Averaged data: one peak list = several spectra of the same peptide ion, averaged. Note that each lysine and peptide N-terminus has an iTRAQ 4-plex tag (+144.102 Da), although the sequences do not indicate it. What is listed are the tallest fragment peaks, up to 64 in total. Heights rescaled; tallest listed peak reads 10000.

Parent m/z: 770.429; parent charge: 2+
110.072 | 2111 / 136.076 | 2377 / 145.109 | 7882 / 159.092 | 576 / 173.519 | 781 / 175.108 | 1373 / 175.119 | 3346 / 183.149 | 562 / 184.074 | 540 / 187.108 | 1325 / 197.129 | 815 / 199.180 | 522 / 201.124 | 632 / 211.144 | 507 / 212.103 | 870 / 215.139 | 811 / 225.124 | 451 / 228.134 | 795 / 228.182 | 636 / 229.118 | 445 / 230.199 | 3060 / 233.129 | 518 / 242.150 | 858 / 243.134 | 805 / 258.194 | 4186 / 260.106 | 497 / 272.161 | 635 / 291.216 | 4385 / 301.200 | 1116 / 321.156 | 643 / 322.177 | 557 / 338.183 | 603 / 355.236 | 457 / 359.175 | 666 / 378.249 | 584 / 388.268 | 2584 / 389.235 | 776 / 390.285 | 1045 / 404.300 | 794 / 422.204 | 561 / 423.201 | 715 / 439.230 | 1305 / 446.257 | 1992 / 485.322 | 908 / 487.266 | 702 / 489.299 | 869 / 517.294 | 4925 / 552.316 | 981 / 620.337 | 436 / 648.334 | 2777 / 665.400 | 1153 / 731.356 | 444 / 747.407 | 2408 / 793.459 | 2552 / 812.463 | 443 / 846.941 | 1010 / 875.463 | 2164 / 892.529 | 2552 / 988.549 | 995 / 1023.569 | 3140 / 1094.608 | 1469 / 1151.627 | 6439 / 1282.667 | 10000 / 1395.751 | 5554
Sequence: IMGAMVQIITYR
How sure: confident
Modified residues: only the fixed ones; Elemental formula: C66[13C]3H118N17[15N]O17S2; Intensity explained: 69%; Cleavages seen: 11 of 11; Residues the ladder does not order: none
Peak labels:
* 1282.667 = y11
* 145.109 = whole tag
* 1151.627 = y10
* 517.294 = b4
* 258.194 = b1
* 175.119 = y1
* 1023.569 = y8
* 230.199 = a1
* 648.334 = b5
* 793.459 = y6
* 892.529 = y7
* 747.407 = b6
* 136.076 = imm Y
* 875.463 = b7
* 446.257 = b3
* 1094.608 = y9
* 439.230 = y3
* 665.400 = y5
* 988.549 = b8
* 552.316 = y4
* 489.299 = a4
* 242.150 = internal QI
* 197.129 = internal IT-H2O
* 215.139 = internal IT
* 228.134 = internal VQ
* 389.235 = b2
* 359.175 = internal MVQ
* 321.156 = y2-NH3
* 338.183 = y2
* 422.204 = y3-NH3
* 260.106 = internal MGA
* 355.236 = internal QII
* 620.337 = a5

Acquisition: This one is from Plasmodium falciparum. Fragmentation used: HCD.